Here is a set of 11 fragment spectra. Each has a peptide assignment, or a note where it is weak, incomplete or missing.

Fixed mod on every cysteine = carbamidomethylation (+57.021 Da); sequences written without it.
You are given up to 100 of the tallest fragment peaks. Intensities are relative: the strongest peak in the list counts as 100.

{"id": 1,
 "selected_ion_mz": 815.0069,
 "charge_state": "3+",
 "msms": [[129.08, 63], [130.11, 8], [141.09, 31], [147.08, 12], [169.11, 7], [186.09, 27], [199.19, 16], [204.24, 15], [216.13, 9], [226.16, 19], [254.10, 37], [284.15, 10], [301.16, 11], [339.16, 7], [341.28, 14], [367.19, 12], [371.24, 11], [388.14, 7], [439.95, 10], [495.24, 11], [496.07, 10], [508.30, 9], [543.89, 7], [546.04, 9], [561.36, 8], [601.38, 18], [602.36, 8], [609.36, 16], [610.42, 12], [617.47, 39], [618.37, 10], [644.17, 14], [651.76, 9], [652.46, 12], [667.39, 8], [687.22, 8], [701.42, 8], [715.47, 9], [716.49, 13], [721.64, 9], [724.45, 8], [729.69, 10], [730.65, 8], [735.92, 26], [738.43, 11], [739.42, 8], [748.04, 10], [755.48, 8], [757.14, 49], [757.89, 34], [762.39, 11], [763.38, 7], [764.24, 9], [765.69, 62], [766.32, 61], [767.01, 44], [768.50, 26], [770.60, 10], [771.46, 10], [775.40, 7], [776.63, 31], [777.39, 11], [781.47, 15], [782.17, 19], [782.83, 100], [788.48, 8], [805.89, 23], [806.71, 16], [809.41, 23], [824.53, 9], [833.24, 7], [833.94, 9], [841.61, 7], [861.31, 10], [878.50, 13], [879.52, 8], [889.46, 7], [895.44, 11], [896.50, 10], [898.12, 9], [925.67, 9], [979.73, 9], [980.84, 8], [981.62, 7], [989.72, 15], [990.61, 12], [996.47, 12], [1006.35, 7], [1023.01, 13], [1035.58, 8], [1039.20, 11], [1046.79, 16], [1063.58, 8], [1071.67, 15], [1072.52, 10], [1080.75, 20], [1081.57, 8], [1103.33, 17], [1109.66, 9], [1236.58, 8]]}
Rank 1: GKDSYETSQLDDQS[Phospho]AETHSHK (prob. 98%)
Theoretical neutral mass: 2441.9973 Da
Precursor error: +0.7 ppm
Residues whose order the peaks leave open: G1-K2, Y5-T7, D11-S14
Peak labels: [(129.08, "y1-H2O"), (147.08, "y1"), (169.11, "b2-NH3"), (186.09, "b2"), (284.15, "y2"), (301.16, "b3"), (371.24, "y3"), (388.14, "b4"), (508.30, "y4"), (609.36, "y5"), (724.45, "y12++"), (738.43, "y6"), (766.32, "b20+++"), (781.47, "b7"), (782.83, "p-H3PO4+++"), (788.48, "y13++"), (809.41, "y7"), (833.24, "y15-H3PO4++"), (878.50, "y8-H3PO4"), (879.52, "y8-H3PO4 13C"), (898.12, "y16-H3PO4++"), (996.47, "b9"), (1006.35, "y9-H3PO4"), (1080.75, "b19++ or y19-H3PO4++"), (1109.66, "b10"), (1236.58, "y11-H3PO4")]

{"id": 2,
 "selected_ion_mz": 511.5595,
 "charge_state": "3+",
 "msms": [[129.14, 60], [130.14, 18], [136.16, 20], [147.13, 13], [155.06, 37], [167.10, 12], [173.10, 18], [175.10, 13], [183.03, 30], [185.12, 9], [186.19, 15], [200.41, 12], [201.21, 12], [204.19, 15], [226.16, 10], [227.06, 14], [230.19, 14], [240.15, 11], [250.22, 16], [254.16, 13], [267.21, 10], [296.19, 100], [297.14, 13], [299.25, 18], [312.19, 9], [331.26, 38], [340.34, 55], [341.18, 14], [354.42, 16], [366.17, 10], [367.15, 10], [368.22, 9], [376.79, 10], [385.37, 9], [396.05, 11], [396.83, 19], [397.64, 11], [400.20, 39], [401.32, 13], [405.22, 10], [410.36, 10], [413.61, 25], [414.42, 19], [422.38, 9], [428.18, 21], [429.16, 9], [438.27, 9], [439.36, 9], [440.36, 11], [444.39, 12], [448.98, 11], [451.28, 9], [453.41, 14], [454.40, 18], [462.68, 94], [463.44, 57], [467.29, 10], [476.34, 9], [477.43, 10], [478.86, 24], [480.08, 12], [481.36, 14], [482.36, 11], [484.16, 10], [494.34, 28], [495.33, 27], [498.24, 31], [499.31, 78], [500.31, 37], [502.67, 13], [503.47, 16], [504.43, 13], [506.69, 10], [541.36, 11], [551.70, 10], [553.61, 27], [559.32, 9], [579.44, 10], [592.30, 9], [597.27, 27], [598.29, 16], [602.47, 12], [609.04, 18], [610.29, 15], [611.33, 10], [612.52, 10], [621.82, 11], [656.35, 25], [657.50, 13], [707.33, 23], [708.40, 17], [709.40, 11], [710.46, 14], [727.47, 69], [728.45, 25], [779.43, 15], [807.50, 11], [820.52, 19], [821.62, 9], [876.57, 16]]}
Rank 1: EAETKS[Phospho]PLVS[Phospho]PSK (prob. 85%) or EAETKS[Phospho]PLVSPS[Phospho]K (prob. 10%)
Theoretical neutral mass: 1531.6572 Da
Precursor error: -0.4 ppm
Residues whose order the peaks leave open: E1-K5, P11-S12
Peak labels, assuming the first: [(129.14, "y1-H2O"), (147.13, "y1"), (173.10, "a2"), (183.03, "b2-H2O"), (331.26, "y3"), (400.20, "y4-H3PO4"), (401.32, "y4-H3PO4 13C"), (498.24, "y4"), (499.31, "y5-H3PO4"), (559.32, "b5"), (597.27, "y5"), (710.46, "y6"), (807.50, "y7")]

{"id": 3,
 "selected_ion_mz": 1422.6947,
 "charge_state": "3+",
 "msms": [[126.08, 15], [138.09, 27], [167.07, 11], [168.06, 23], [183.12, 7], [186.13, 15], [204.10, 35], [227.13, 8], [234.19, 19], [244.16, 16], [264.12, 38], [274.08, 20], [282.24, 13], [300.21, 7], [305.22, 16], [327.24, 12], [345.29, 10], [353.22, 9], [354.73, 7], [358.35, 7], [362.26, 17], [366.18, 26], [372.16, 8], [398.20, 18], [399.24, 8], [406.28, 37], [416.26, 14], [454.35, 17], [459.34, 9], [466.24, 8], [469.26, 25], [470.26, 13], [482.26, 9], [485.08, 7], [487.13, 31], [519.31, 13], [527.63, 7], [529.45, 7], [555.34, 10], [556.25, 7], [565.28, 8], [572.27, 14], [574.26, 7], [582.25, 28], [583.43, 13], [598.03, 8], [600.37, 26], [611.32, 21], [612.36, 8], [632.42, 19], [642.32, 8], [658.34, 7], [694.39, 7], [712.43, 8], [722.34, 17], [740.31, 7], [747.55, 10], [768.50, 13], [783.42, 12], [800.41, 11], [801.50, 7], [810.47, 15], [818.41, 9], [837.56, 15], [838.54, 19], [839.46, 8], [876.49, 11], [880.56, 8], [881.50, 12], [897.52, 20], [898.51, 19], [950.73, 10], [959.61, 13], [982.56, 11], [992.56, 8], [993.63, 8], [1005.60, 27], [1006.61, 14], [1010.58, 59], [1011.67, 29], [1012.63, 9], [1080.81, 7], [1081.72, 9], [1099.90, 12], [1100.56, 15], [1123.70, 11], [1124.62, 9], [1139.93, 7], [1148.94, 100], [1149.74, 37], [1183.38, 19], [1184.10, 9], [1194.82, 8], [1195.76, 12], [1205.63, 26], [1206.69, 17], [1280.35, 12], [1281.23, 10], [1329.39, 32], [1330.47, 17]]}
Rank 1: DQTAALPLAAEETANLPPS[Phospho]PPPSPASEQTVTVEEDLLTASK (prob. 60%) or DQTAALPLAAEETANLPPSPPPS[Phospho]PASEQTVTVEEDLLTASK (prob. 20%) or DQTAALPLAAEET[Phospho]ANLPPSPPPSPASEQTVTVEEDLLTASK (prob. 5%) or DQTAALPLAAEETANLPPSPPPSPASEQT[Phospho]VTVEEDLLTASK (prob. 5%)
Peak labels, assuming the first: [(204.10, "y4++"), (227.13, "b2-NH3"), (234.19, "y2"), (244.16, "b2"), (305.22, "y3"), (345.29, "b3"), (398.20, "b4-H2O"), (406.28, "y4"), (416.26, "b4"), (469.26, "b5-H2O"), (487.13, "b5"), (519.31, "y5"), (600.37, "b6"), (632.42, "y6"), (747.55, "y7"), (810.47, "b8"), (876.49, "y8"), (881.50, "b9"), (959.61, "y18++"), (1005.60, "y9"), (1006.61, "y9 13C"), (1081.72, "b11"), (1148.94, "y22++"), (1205.63, "y11"), (1206.69, "y11 13C"), (1329.39, "y25++")]

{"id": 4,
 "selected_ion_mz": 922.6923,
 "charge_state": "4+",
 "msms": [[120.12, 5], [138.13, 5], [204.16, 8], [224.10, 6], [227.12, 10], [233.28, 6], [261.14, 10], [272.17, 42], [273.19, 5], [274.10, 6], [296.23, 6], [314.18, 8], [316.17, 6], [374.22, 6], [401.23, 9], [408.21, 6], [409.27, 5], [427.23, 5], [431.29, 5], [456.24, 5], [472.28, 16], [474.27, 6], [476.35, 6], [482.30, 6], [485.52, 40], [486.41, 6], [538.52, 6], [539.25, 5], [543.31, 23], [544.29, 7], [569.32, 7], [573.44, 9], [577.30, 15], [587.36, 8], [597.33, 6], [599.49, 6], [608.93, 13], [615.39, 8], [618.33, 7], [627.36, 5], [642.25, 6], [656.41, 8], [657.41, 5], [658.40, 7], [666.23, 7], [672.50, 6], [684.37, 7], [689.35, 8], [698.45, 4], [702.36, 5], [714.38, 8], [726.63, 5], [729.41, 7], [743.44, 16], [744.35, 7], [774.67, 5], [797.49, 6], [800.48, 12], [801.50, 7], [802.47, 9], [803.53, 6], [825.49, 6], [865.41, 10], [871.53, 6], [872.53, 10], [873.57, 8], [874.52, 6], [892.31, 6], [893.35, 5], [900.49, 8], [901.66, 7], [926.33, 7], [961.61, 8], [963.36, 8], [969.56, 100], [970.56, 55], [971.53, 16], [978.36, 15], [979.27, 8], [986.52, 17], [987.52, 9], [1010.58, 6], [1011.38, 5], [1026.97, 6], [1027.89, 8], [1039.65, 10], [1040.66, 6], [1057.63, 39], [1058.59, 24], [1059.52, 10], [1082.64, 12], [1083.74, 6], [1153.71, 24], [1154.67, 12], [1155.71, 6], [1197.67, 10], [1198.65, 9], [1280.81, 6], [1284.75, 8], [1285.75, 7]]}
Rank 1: FLLGPSGGAGEAPGS[Phospho]PDTEQALSALSDLPESLAAEPR (prob. 70%) or FLLGPSGGAGEAPGSPDTEQALS[Phospho]ALSDLPESLAAEPR (prob. 15%) or FLLGPSGGAGEAPGSPDT[Phospho]EQALSALSDLPESLAAEPR (prob. 10%)
Peak labels, assuming the first: [(233.28, "a2"), (261.14, "b2"), (272.17, "y2"), (374.22, "b3"), (401.23, "y3"), (431.29, "b4"), (472.28, "y4"), (485.52, "y9++"), (543.31, "y5"), (544.29, "y5 13C"), (597.33, "b6-H2O"), (615.39, "b6"), (656.41, "y6"), (672.50, "b7"), (729.41, "b8"), (743.44, "y7"), (744.35, "y7 13C"), (797.49, "b18-H3PO4++"), (800.48, "b9"), (801.50, "b9 13C"), (872.53, "y8"), (961.61, "b21-H3PO4++"), (969.56, "y9"), (970.56, "y9 13C"), (986.52, "b11"), (987.52, "b11 13C"), (1010.58, "b21++"), (1039.65, "b12-H2O"), (1040.66, "b12-H2O 13C"), (1057.63, "b12"), (1058.59, "b12 13C"), (1082.64, "y10"), (1083.74, "y10 13C"), (1153.71, "b25-H3PO4++"), (1197.67, "y11"), (1198.65, "y11 13C"), (1284.75, "y12"), (1285.75, "y12 13C")]

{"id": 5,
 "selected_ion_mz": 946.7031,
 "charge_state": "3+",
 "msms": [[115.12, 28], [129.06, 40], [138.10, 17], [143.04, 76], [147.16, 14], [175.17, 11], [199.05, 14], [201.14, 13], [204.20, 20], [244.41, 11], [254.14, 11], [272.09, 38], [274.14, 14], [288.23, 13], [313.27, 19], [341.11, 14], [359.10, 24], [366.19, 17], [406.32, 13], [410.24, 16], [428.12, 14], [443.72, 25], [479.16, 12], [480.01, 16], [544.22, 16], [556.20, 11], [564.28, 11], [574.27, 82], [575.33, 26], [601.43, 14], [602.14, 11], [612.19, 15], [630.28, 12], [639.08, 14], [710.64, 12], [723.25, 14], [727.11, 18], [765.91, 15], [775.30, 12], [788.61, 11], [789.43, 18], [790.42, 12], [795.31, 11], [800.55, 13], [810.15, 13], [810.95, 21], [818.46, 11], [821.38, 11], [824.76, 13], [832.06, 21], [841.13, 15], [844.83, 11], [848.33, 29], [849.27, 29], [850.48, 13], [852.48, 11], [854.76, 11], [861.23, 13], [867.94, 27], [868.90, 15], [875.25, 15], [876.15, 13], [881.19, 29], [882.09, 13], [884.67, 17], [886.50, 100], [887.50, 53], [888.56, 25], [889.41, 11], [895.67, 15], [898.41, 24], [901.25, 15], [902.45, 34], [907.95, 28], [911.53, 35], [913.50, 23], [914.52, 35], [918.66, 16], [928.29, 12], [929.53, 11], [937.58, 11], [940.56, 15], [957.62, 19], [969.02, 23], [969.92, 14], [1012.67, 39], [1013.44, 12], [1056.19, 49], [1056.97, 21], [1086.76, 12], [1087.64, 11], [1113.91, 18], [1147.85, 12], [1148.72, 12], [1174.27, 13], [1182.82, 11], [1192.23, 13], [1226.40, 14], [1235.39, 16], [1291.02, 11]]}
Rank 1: AAESSS[Phospho]DSSDSDSSEDDEAPSKPAGTTK (prob. 55%) or AAESS[Phospho]SDSSDSDSSEDDEAPSKPAGTTK (prob. 20%) or AAESSSDS[Phospho]SDSDSSEDDEAPSKPAGTTK (prob. 10%) or AAES[Phospho]SSDSSDSDSSEDDEAPSKPAGTTK (prob. 10%)
Peak labels, assuming the first: [(129.06, "y1-H2O"), (143.04, "b2"), (147.16, "y1"), (272.09, "b3"), (341.11, "b4-H2O"), (359.10, "b4"), (406.32, "y4"), (428.12, "b5-H2O"), (574.27, "y6"), (575.33, "y6 13C"), (630.28, "b7-H3PO4"), (723.25, "y14++"), (789.43, "y8"), (867.94, "y17++ or b17-H2O++"), (886.50, "y9"), (887.50, "y9 13C"), (902.45, "y18-H2O++ or b9"), (911.53, "y18++"), (914.52, "p-H3PO4+++"), (957.62, "y10"), (969.02, "y19++"), (1012.67, "y20++"), (1056.19, "y21++"), (1113.91, "y22++")]

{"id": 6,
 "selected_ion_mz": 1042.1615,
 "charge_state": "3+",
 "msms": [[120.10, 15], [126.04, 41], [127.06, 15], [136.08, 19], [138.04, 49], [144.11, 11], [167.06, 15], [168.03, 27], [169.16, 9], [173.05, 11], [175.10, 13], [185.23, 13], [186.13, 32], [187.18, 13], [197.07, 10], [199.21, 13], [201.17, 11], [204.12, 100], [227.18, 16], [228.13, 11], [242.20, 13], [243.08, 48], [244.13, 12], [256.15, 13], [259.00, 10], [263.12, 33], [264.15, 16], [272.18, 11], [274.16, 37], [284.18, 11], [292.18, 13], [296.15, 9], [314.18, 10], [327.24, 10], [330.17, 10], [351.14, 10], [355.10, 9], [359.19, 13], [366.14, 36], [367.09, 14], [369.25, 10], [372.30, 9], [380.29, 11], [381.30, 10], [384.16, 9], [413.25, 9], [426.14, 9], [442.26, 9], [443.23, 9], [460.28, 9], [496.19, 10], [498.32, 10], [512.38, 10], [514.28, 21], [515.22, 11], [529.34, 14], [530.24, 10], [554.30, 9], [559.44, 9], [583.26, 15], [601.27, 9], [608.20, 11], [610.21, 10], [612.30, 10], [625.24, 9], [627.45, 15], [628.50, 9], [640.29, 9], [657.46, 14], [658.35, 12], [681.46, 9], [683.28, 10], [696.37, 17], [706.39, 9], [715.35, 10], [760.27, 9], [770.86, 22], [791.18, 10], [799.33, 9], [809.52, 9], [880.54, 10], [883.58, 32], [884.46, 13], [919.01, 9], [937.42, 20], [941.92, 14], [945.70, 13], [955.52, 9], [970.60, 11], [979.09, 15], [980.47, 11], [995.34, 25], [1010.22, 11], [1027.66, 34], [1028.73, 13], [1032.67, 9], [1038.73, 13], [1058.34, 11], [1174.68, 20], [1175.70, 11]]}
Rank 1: ALEEALSIQT[Phospho]PPSS[Phospho]PPTAFGSPEGAGALLR (prob. 65%) or ALEEALSIQT[Phospho]PPS[Phospho]SPPTAFGSPEGAGALLR (prob. 15%) or ALEEALS[Phospho]IQTPPSS[Phospho]PPTAFGSPEGAGALLR (prob. 5%)
Peak labels, assuming the first: [(120.10, "imm. F"), (175.10, "y1"), (185.23, "b2"), (314.18, "b3"), (512.38, "y5-NH3"), (514.28, "b5"), (529.34, "y5"), (627.45, "b6"), (657.46, "y7"), (809.52, "b8-H2O"), (883.58, "y9"), (884.46, "y9 13C"), (955.52, "b9"), (970.60, "y10"), (995.34, "y20++"), (1027.66, "y11"), (1028.73, "y11 13C"), (1174.68, "y12"), (1175.70, "y12 13C")]

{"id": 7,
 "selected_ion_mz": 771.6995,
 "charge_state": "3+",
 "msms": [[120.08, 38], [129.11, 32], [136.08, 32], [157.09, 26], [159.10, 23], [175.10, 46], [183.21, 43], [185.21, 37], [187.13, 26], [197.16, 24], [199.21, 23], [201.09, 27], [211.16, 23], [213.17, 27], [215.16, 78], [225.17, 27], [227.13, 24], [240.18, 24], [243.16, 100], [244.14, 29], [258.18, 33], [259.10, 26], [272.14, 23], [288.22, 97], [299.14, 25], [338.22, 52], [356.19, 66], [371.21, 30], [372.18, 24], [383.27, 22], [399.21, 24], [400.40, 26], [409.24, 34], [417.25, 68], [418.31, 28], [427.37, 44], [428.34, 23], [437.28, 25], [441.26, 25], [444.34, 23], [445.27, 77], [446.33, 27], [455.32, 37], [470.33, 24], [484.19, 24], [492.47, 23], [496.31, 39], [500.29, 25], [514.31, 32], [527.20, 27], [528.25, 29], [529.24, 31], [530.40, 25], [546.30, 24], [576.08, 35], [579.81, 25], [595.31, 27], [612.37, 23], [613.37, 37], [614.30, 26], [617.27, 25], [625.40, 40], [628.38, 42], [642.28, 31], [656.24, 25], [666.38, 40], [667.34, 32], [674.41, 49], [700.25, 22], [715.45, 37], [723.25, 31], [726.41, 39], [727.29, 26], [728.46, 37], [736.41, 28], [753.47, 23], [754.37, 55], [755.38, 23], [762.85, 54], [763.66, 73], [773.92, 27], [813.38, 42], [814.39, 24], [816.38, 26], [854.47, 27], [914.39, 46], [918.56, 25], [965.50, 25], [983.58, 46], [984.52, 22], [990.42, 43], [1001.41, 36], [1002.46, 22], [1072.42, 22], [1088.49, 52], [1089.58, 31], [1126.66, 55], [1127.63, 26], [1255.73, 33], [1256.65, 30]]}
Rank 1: ELLVSALQELESSTSNS[Phospho]PSNK (prob. 95%)
Theoretical neutral mass: 2312.0785 Da
Precursor error: -0.8 ppm
Residues whose order the peaks leave open: E1-L2, S5-Q8, E9-E11, S15-N16, P18-K21
Peak labels: [(129.11, "y1-H2O"), (215.16, "a2"), (225.17, "b2-H2O"), (243.16, "b2"), (338.22, "b3-H2O"), (356.19, "b3"), (437.28, "b4-H2O"), (445.27, "y4"), (446.33, "y4 13C"), (455.32, "b4"), (514.31, "y5-H3PO4"), (595.31, "b6-H2O or y5-NH3"), (612.37, "y5"), (613.37, "b6 or b11++"), (628.38, "y6-H3PO4"), (715.45, "y7-H3PO4"), (726.41, "y6 or b7"), (813.38, "y7"), (814.39, "y7 13C"), (816.38, "y8-H3PO4"), (854.47, "b8"), (914.39, "y8"), (965.50, "b9-H2O"), (983.58, "b9 or b18++"), (1001.41, "y9"), (1002.46, "y9 13C"), (1088.49, "y10"), (1089.58, "y10 13C")]

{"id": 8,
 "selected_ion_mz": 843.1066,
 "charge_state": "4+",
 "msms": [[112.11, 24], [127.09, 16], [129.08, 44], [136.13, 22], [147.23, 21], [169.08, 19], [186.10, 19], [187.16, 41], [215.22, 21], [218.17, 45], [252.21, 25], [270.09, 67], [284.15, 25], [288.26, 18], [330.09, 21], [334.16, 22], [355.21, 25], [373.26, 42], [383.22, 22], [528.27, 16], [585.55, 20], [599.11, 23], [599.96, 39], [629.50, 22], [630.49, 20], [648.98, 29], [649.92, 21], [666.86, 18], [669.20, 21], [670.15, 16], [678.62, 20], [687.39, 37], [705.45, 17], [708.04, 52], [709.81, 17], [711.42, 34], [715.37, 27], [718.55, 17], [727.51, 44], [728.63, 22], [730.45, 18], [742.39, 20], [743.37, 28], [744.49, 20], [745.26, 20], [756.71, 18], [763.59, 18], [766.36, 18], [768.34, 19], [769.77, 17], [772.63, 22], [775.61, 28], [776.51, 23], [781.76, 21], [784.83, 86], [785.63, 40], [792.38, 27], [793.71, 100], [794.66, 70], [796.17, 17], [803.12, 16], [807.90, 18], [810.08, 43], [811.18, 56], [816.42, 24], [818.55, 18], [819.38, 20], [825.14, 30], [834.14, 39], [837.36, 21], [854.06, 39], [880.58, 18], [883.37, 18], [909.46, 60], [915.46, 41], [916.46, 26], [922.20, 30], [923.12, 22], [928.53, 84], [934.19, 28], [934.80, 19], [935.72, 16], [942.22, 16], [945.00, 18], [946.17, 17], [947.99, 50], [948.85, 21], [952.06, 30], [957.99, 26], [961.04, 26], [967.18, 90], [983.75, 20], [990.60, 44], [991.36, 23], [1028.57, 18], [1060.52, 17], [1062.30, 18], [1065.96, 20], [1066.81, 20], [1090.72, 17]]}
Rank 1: no confident match

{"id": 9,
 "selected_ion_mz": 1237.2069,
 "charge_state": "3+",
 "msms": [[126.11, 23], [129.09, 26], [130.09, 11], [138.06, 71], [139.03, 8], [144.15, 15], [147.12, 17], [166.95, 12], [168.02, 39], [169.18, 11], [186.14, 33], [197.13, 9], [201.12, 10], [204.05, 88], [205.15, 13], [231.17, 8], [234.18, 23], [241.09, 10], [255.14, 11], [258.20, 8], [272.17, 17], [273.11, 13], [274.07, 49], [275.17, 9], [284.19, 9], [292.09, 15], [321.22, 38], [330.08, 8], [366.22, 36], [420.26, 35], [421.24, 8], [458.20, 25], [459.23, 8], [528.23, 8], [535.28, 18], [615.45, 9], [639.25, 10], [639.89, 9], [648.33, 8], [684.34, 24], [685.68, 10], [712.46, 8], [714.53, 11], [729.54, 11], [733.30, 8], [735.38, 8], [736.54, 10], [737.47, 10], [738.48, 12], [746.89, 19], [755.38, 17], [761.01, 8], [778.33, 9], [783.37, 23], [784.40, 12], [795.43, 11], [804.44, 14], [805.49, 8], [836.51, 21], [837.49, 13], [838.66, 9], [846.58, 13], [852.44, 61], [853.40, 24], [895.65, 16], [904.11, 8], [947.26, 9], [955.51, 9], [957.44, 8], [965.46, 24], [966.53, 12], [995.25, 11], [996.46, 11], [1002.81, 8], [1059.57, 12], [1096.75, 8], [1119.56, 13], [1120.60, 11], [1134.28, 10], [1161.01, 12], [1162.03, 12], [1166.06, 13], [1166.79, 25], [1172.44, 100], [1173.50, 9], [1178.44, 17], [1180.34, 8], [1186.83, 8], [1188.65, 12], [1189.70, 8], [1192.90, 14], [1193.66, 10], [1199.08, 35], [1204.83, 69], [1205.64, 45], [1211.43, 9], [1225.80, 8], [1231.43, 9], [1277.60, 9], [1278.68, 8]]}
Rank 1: DRWPEVS[Phospho]PEDTQSLSLSEES[Phospho]PSKETSLDVSSK (prob. 30%) or DRWPEVSPEDT[Phospho]QSLSLSEES[Phospho]PSKETSLDVSSK (prob. 25%) or DRWPEVSPEDTQS[Phospho]LSLSEES[Phospho]PSKETSLDVSSK (prob. 20%) or DRWPEVS[Phospho]PEDTQSLSLS[Phospho]EESPSKETSLDVSSK (prob. 5%)
Peak labels, assuming the first: [(129.09, "y1-H2O"), (147.12, "y1"), (234.18, "y2"), (255.14, "b2-NH3"), (272.17, "b2"), (321.22, "y3"), (420.26, "y4"), (421.24, "y4 13C"), (458.20, "b3"), (459.23, "b3 13C"), (535.28, "y5"), (648.33, "y6"), (684.34, "b5"), (735.38, "y7"), (755.38, "b13-H3PO4++ or a6"), (761.01, "b12++"), (783.37, "b6"), (784.40, "b6 13C"), (804.44, "b13++"), (836.51, "y8"), (837.49, "y8 13C"), (846.58, "y16-H3PO4++"), (852.44, "b7-H3PO4"), (853.40, "b7-H3PO4 13C"), (895.65, "y16++"), (955.51, "b17-H3PO4++"), (965.46, "y9"), (966.53, "y9 13C"), (1199.08, "y31+++"), (1204.83, "p-H3PO4+++"), (1231.43, "p-H2O+++"), (1277.60, "y12"), (1278.68, "y12 13C")]

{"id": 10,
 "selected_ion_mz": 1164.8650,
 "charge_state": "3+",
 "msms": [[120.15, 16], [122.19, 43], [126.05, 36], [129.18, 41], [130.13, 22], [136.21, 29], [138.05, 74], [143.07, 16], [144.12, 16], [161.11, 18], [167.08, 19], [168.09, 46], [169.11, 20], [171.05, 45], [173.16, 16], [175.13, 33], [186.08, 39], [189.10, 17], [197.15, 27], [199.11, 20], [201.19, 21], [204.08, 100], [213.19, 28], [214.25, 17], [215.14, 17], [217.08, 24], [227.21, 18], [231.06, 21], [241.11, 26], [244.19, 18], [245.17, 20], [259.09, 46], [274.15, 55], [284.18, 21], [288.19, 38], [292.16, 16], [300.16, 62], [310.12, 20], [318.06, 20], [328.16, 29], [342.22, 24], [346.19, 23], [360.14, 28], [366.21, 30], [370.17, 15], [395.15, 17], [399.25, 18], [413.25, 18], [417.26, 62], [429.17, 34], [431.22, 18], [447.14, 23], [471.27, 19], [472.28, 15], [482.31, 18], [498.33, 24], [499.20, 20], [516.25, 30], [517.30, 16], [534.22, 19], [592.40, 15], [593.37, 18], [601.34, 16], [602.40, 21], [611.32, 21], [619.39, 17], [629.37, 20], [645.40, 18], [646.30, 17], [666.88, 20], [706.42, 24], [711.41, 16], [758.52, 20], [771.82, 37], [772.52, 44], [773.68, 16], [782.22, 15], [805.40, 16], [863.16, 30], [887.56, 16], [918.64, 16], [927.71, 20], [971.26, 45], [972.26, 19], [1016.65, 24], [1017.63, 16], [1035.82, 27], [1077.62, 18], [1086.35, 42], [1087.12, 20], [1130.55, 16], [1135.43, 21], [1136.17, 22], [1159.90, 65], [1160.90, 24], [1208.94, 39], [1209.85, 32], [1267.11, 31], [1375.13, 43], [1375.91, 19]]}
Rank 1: STEESLSEDVFTESELS[Phospho]PIREELVSSDELR (prob. 90%) or STEESLSEDVFTES[Phospho]ELSPIREELVSSDELR (prob. 5%)
Theoretical neutral mass: 3491.5716 Da
Precursor error: +0.4 ppm
Residues whose order the peaks leave open: S1-T2, L6-V10, T12-I19, R20-E22, S26-D27
Peak labels, assuming the first: [(120.15, "imm. F"), (161.11, "a2"), (171.05, "b2-H2O"), (175.13, "y1"), (189.10, "b2"), (288.19, "y2"), (300.16, "b3-H2O"), (318.06, "b3"), (399.25, "y3-H2O"), (417.26, "y3"), (429.17, "b4-H2O"), (447.14, "b4"), (516.25, "b5-H2O"), (534.22, "b5"), (601.34, "y5-H2O"), (619.39, "y5"), (629.37, "b6-H2O"), (666.88, "y11++"), (706.42, "y6"), (805.40, "y7"), (863.16, "y15-H3PO4++ or b8"), (918.64, "y8"), (971.26, "y17-H3PO4++"), (1077.62, "b10"), (1086.35, "y19-H3PO4++"), (1135.43, "y19++"), (1208.94, "y20++")]

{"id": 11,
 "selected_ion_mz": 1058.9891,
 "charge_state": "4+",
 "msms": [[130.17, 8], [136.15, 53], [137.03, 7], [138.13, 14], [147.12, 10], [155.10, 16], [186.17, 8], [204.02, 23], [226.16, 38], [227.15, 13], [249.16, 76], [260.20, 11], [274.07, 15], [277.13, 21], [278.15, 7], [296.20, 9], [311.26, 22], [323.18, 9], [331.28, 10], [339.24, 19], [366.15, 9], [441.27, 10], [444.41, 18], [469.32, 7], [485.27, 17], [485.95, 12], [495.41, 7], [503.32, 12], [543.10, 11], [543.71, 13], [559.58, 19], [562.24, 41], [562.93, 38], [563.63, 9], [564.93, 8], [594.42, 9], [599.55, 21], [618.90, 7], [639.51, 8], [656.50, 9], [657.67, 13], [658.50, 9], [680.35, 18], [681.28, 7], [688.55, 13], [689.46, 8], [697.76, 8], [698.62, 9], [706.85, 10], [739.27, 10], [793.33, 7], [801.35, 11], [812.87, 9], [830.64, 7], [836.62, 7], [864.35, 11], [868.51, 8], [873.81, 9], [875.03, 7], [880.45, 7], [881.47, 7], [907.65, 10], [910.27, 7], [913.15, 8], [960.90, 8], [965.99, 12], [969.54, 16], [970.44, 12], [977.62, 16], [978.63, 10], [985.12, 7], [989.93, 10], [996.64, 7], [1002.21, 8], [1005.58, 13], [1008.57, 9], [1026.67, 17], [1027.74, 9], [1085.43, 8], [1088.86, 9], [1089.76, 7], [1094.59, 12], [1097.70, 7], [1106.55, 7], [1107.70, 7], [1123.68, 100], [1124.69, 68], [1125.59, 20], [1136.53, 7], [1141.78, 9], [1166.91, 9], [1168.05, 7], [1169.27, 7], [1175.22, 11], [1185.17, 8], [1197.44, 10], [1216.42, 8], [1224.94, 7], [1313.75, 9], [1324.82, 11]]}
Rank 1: YLPGAITS[Phospho]PDEHILT[Phospho]PDSSFSKS[Phospho]PESLPGPALEDIAIK (prob. 15%) or YLPGAITS[Phospho]PDEHILTPDS[Phospho]SFSKS[Phospho]PESLPGPALEDIAIK (prob. 10%) or YLPGAITS[Phospho]PDEHILTPDSS[Phospho]FSKS[Phospho]PESLPGPALEDIAIK (prob. 10%) or YLPGAITS[Phospho]PDEHILTPDSSFS[Phospho]KS[Phospho]PESLPGPALEDIAIK (prob. 5%)
Peak labels, assuming the first: [(130.17, "y1-NH3"), (136.15, "imm. Y"), (147.12, "y1"), (249.16, "a2"), (260.20, "y2"), (277.13, "b2"), (331.28, "y3"), (444.41, "y4"), (559.58, "y5"), (562.24, "y11++"), (618.90, "y12++"), (688.55, "y6"), (801.35, "y7"), (969.54, "y9"), (970.44, "y9 13C"), (1008.57, "y10-H2O"), (1026.67, "y10"), (1027.74, "y10 13C"), (1123.68, "y11"), (1124.69, "y11 13C")]

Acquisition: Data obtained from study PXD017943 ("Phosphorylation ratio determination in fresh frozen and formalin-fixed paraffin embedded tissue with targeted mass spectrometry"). In terms of species, the sample is from Homo sapiens. Recorded on Orbitrap Fusion Lumos. Expect fragment mass errors of up to 0.5 m/z.